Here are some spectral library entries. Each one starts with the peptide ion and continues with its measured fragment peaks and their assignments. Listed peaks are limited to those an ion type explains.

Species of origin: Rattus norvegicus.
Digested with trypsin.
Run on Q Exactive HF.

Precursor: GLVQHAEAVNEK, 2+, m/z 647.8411
BEGIN PEAKS
101.071/33.2 [imm. Q]
102.055/13.0 [imm. E]
110.071/43.3 [imm. H]
129.102/100.0 [y1-H2O]
130.086/36.4 [y1-NH3]
143.118/47.5 [a2]
147.112/56.6 [y1]
171.113/59.2 [b2]
258.144/36.9 [y2-H2O]
270.180/29.7 [b3]
276.156/27.7 [y2]
341.218/71.1 [int(LVQ)]
373.171/24.3 [y3-NH3]
390.199/42.3 [y3]
449.226/39.6 [y8^2]
489.267/13.0 [y4]
501.266/13.3 [b10-H2O^2]
504.249/24.9 [y9-H2O^2]
504.743/37.9 [y9-NH3^2]
507.304/14.5 [a5]
535.299/21.6 [b5]
560.302/25.9 [y5]
562.789/19.4 [y10^2]
606.335/19.7 [b6]
689.347/21.8 [y6]
735.379/18.9 [b7]
760.382/65.1 [y7]
806.416/27.4 [b8]
897.441/71.1 [y8]
905.480/17.5 [b9]
1008.476/17.1 [y9-NH3]
1025.503/13.5 [y9]
END PEAKS
Match probability: 0.99